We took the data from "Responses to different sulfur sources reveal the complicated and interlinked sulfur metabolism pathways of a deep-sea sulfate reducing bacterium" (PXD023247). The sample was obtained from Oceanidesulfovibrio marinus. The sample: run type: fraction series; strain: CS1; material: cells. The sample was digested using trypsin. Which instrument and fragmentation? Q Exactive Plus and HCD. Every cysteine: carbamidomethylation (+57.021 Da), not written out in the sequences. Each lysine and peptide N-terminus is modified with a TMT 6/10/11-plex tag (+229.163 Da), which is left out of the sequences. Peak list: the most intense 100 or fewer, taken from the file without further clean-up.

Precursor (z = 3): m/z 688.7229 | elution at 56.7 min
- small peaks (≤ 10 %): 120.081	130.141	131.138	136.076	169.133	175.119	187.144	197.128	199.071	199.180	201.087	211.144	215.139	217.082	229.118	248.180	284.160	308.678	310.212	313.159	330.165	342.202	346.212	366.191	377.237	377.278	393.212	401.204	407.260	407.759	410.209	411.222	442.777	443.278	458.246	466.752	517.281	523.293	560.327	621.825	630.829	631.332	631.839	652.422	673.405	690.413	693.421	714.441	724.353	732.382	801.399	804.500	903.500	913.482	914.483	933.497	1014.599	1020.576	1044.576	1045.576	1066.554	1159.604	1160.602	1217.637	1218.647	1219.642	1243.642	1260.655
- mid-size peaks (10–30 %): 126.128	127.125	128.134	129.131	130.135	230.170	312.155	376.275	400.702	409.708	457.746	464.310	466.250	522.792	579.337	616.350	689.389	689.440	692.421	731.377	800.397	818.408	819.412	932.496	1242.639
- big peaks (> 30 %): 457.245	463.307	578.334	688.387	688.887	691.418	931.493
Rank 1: SEAVDSLIDTIIN(deam)SK (0.99)
Formula: C84[13C]8H156N18[15N]2O32 | Calculated monoisotopic mass: 2063.1404 Da | Backbone bonds with an ion: 12 of 14 | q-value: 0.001
Peak assignments: y1 376.275, y2 463.307, y3 578.334, y4 691.418, y4²⁺ 346.212, y5 804.500, y7 1020.576, b3 517.281, b4 616.350, b5 731.377, b6 818.408, b7 931.493, b8 1044.576, b9 1159.604, b10 1260.655, y3-H2O 560.327, y4-H2O 673.405, b6-H2O 800.397, b7-H2O 913.482, b10-H2O 1242.639, a7 903.500, TI-CO internal 187.144, TI-H2O internal 197.128, DT-H2O internal 199.071, EA internal 201.087, TI internal 215.139, DT internal 217.082, ID internal 229.118, IDT-H2O internal 312.155, IDT internal 330.165, LID internal 342.202, intact tag 230.170, tag reporter 126.128, tag reporter 127.125, tag reporter 128.134, tag reporter 129.131, tag reporter 130.135, tag reporter 130.141, tag reporter 131.138, IDT-H2O internal 13C 313.159, y1 13C 377.278, y2 13C 464.310, y3 13C 579.337, y4 13C 692.421, y4 13C2 693.421, b5 13C 732.382, b6-H2O 13C 801.399, b6 13C 819.412, b7-H2O 13C 914.483, b7 13C 932.496, b7 13C2 933.497, b8 13C 1045.576, b9 13C 1160.602, b10-H2O 13C 1243.642